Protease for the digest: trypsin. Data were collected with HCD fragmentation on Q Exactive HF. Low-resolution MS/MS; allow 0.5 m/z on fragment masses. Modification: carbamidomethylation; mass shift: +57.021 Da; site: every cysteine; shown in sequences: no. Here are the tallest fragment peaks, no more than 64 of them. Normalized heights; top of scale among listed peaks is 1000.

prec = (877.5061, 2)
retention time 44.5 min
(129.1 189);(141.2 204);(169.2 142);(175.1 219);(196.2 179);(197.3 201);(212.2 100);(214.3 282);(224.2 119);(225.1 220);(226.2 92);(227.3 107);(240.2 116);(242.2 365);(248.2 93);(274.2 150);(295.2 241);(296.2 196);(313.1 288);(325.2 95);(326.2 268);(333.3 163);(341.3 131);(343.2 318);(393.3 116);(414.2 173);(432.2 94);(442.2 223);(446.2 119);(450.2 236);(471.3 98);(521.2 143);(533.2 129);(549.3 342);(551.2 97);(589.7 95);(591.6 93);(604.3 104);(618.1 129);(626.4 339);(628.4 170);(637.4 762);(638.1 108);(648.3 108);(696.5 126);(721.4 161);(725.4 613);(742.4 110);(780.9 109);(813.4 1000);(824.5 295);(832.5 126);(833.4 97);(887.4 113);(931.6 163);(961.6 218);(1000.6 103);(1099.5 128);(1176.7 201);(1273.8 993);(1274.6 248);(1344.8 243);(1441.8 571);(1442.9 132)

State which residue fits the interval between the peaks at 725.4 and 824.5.
That is a gap of 99.1, so it matches valine (V) (residue mass 99.1).

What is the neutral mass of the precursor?
The m/z less the proton mass (1.00728), all multiplied by 2, is 1752.998 Da.

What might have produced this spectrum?
QLAPAPGGTHVVALVPAR [almost certain, 99%]

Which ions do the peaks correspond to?
175.1 = y(1)+; 214.3 = a(2)+; 224.2 = b(2)-H2O+; 225.1 = b(2)-NH3+; 242.2 = b(2)+; 295.2 = b(3)-H2O+; 313.1 = b(3)+; 325.2 = y(3)-H2O+; 326.2 = y(3)-NH3+; 343.2 = y(3)+; 393.3 = b(4)-NH3+; 442.2 = y(4)+; 626.4 = y(6)+; 637.4 = y(13)++; 721.4 = y(15)++; 725.4 = y(7)+; 813.4 = y(17)++; 824.5 = y(8)+; 961.6 = y(9)+; 1176.7 = y(12)+; 1273.8 = y(13)+; 1274.6 = y(13)+ 13C; 1344.8 = y(14)+; 1441.8 = y(15)+; 1442.9 = y(15)+ 13C

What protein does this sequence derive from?
WD repeat-containing protein 81 (WDR81, Q562E7), residues 44 to 61.

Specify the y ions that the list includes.
y1, y3, y4, y6, y7, y8, y9, y12, y13, y14, y15 and y17.

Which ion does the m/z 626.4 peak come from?
The identity of the m/z 626.4 peak is y(6)+: the last 6 residues (ALVPAR), charge 1+.